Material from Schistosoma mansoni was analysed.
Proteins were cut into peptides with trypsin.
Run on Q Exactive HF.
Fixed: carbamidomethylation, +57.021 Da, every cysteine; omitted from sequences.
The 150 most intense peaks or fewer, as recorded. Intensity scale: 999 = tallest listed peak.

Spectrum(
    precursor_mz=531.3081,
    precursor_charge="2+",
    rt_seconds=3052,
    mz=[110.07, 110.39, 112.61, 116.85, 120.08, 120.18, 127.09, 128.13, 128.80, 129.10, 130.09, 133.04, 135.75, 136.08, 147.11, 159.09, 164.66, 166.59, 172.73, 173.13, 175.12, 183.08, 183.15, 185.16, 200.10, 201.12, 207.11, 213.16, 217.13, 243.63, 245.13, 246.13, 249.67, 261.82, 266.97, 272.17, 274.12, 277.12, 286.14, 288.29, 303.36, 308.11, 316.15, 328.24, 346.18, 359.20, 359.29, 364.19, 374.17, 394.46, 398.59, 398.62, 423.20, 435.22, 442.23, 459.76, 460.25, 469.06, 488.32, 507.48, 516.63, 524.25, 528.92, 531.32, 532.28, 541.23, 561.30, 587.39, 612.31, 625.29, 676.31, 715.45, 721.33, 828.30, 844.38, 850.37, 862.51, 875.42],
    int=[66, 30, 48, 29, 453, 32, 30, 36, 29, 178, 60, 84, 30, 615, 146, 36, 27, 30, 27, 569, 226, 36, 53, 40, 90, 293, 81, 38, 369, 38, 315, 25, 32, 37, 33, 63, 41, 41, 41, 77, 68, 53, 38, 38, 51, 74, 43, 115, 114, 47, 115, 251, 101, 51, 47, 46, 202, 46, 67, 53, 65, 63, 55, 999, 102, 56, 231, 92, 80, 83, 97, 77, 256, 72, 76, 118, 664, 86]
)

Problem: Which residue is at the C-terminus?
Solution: Arginine, R.

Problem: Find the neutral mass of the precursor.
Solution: 1060.602 Da, which is the difference m/z − 1.00728 multiplied by 2.

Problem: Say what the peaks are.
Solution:
ion	m/z
y7	862.51
imm. F	120.08
y1	175.12
y5	587.39
b2	200.10
y6	715.45
y4	488.32
b2-NH3	183.08

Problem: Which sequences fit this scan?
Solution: AQFQVSLIR
Posterior probability: 0.98
Other contenders: -

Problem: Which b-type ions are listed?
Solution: b2.

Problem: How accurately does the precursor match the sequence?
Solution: Calc. m/z 531.3087, error -1.2 ppm.